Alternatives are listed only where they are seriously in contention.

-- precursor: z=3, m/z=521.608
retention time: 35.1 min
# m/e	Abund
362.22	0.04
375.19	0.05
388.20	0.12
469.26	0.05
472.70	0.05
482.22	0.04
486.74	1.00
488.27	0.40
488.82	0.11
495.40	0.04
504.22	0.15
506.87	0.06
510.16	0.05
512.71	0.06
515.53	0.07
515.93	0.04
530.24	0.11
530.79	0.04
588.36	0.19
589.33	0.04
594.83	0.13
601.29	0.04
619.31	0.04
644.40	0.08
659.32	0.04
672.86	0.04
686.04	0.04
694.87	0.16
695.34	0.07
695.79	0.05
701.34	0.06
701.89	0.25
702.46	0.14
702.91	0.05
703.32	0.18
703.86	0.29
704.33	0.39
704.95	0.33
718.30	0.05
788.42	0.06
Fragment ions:
  375.19 y3+ +VTR
  504.22 y4+ +E
  619.31 y5+ +D
  388.20 y6++ +R
  488.27 y8++ +AE
  362.22 b1+ +(tmtpro)-G
  588.36 b3+ +PE
  659.32 b4+ +A
  788.42 b5+ +E
  472.70 b6++ +R
  530.24 b7++ +D
  594.83 b8++ +E
  644.40 b9++ +V
  694.87 b10++ +T
  589.33 b3+ iso1
Sequence: (tmtpro)-GPEAERDEVTR
Certainty: very strong, 99%
PTMs: a TMTpro tag on the N-terminus
Chemical formula: C58[13C]7H108N18[15N]2O24
Matched intensity: 32%
Protein match: Protein kinase domain-containing protein (KY5_4863, A0A291QDU4)
Position in protein: 866-876
Species: Streptomyces formicae
Neutral mass: 1561.802 Da
Stretches of unproven order: P2-E3

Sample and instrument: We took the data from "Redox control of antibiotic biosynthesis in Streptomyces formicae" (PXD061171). Material from Streptomyces formicae was analysed. Recorded for this sample: material: whole-cell biomass; medium: SFM agar; time: 5 days growth. The proteins underwent trypsin digestion. The instrument in this experiment was Orbitrap Eclipse; ions were fragmented by CID. Fragment masses are of low resolution, good to about 0.5 m/z.